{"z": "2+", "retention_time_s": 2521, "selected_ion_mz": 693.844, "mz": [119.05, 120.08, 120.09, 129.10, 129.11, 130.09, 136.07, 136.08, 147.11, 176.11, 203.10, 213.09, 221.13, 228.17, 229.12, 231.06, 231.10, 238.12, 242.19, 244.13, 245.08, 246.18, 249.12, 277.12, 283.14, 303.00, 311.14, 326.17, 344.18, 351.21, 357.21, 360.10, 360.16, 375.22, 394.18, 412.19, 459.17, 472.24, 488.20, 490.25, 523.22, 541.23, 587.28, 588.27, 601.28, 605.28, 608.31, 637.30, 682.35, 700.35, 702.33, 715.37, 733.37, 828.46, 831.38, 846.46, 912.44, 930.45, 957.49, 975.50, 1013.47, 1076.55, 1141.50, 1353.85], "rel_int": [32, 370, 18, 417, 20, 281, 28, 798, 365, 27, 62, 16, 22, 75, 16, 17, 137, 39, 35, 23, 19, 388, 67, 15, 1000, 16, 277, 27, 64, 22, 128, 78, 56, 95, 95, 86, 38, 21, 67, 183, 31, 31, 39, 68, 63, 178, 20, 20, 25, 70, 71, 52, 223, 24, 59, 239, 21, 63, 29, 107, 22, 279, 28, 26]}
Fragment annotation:
120.08,F immonium
129.10,y1-H2O
130.09,y1-NH3
136.08,Y immonium
147.11,y1
203.10,int TE-CO
213.09,int TE-H2O
221.13,int FT-CO
228.17,y2-H2O
229.12,int Q[Deamidated]V
231.06,int DD
231.10,int TE
242.19,int LK
244.13,int KD
245.08,int DQ[Deamidated]
246.18,y2
249.12,int FT
283.14,a2
311.14,b2
326.17,int TEL-H2O
344.18,int TEL
357.21,y3-H2O
360.10,int DDQ[Deamidated]
375.22,y3
394.18,b3-H2O
412.19,b3
459.17,int DDQ[Deamidated]V
472.24,y4-H2O
488.20,int KDDQ[Deamidated]
490.25,y4
523.22,b4-H2O
541.23,b4
605.28,y5
715.37,y6-H2O
733.37,y6
846.46,y7
957.49,y8-H2O
975.50,y8
1076.55,y9
1141.50,b9
Peptide: YFTELKDDQ[Deamidated]VK (confidence 99%)
Calculated mass: 1385.6715 Da | Backbone bonds with an ion: 9 of 10 | Order not fixed by the main ion series: Y1-F2

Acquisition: The sample was obtained from Homo sapiens. Peptides were fragmented with HCD.